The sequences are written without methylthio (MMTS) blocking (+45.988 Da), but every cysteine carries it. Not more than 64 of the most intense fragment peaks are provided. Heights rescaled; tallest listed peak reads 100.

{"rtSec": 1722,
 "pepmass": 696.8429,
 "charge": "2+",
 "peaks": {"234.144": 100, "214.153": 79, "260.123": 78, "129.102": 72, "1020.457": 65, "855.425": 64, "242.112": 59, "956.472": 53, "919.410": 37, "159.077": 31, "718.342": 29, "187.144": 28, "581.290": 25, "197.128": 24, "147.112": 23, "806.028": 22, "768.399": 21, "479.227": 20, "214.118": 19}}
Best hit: TGTLTSNHM[+15.9949]TVSK
Posterior probability: 0.99
Error: -0.2 ppm
Share of listed intensity explained: 65%
Bond coverage: 6 of 12
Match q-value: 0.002
Protein match: Calcium-transporting ATPase 1 (PMR1, P13586)
Protein positions: 373-385
Fragment annotation: 147.11 (y1); 234.14 (y2); 581.29 (y5); 718.34 (y6); 159.08 (b2); 260.12 (b3); 129.10 (y1-H2O); 768.40 (y7-CH4SO); 855.43 (y8-CH4SO); 956.47 (y9-CH4SO); 242.11 (b3-H2O)

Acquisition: The specimen is from Saccharomyces cerevisiae. Experimental condition: material: whole cell lysate, affinity pulldown eluate; medium: YPD; time: mid-exponential phase. Proteins were digested with trypsin. Spectra were acquired on Q Exactive.